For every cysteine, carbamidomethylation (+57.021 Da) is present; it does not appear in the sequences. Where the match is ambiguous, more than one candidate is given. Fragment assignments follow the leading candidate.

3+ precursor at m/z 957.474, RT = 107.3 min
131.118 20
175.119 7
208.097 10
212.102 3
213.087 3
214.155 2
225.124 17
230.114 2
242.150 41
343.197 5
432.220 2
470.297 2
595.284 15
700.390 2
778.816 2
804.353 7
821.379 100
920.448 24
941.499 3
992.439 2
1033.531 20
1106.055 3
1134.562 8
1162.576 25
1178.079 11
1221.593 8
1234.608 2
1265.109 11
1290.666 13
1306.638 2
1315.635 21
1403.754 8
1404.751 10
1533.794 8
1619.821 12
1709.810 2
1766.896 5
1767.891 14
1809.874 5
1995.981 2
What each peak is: 175.119 (y1); 432.220 (y3); 595.284 (y4); 821.379 (y6); 920.448 (y7); 1033.531 (y8); 1162.576 (y9); 1290.666 (y10); 1403.754 (y11); 1619.821 (y13); 1766.896 (y14); 242.150 (b2); 343.197 (b3); 804.353 (y6-NH3); 225.124 (b2-NH3); 214.155 (a2); 212.102 (internal QT-H2O); 230.114 (internal QT); 470.297 (internal KELV); 1404.751 (y11 M+1)
Putative peptide: LQTSSSGNTDLFSELKELVPEYQER
Confidence: 99%
Other candidates: none
Matched intensity: 70%
Backbone bonds with an ion: 13 of 24
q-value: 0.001
Observed mass: 2869.400 Da
Specificity: one end was not made by the enzyme
Stretches of unproven order: L1-Q2, S4-L11, S13-E14, P20-E21, Q23-E24

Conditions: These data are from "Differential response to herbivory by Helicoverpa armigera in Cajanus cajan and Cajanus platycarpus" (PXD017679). The sample is from Cajanus cajan. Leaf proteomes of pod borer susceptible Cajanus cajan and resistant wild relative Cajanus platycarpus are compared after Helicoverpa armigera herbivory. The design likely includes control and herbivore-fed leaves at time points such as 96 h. Recorded for this sample: material: leaf. Protease for the digest: trypsin. MS used: Q Exactive HF.